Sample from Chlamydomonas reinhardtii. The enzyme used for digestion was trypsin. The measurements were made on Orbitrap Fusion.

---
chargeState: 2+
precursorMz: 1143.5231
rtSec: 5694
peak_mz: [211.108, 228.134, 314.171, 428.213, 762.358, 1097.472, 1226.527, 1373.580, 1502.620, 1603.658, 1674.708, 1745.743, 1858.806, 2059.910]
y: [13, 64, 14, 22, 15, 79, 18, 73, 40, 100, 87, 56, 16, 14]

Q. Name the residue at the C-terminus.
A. Arginine (R)

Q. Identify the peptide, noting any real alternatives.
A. VQAELAATEFEGYDEEETVR
Conf.: near certain, 99%

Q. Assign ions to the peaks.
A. 211.108 [b2-NH3], 228.134 [b2], 314.171 [internal-AEL], 428.213 [b4], 762.358 [y6], 1097.472 [y9], 1373.580 [y11], 1502.620 [y12], 1603.658 [y13], 1674.708 [y14], 1745.743 [y15]